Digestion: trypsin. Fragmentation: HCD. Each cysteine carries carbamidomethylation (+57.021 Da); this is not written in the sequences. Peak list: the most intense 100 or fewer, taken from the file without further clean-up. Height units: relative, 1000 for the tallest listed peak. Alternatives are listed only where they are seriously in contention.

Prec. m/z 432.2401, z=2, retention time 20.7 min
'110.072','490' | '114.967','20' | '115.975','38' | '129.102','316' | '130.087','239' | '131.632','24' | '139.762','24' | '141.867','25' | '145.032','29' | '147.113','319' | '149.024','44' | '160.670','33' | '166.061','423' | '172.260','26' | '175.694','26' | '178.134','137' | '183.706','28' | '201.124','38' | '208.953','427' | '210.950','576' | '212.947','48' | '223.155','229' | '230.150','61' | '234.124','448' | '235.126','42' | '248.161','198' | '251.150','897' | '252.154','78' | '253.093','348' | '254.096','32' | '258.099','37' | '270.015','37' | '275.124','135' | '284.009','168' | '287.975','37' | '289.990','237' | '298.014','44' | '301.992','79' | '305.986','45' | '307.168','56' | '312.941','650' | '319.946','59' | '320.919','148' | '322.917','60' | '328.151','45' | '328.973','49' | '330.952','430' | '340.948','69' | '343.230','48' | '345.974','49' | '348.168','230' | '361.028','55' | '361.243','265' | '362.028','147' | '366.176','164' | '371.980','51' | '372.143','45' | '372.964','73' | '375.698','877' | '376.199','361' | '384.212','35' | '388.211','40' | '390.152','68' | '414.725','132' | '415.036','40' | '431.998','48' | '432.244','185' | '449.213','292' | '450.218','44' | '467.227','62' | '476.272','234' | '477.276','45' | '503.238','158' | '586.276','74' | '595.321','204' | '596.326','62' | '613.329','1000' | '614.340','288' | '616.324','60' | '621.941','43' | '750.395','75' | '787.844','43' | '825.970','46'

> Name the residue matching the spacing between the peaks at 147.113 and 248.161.
The residue matching the gap of 101.048 is threonine (T), residue mass 101.048.

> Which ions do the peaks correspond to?
147.113,y1+
248.161,y2+
361.243,y3+
476.272,y4+
613.329,y5+
307.168,y5++
750.395,y6+
375.698,y6++
251.150,b2+
388.211,b3+
503.238,b4+
616.324,b5+
129.102,y1-H2O+
130.087,y1-NH3+
230.150,y2-H2O+
343.230,y3-H2O+
595.321,y5-H2O+
223.155,a2+
432.244,parent++
253.093,int HD
275.124,int HH
366.176,int HDL
390.152,int HHD
467.227,int HDLT
110.072,immonium H
252.154,b2+ M+1
254.096,int HD M+1
376.199,y6++ M+1
477.276,y4+ M+1
596.326,y5-H2O+ M+1

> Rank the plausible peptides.
IHHDLTK
How sure: 99%

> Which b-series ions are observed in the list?
b2, b3, b4 and b5.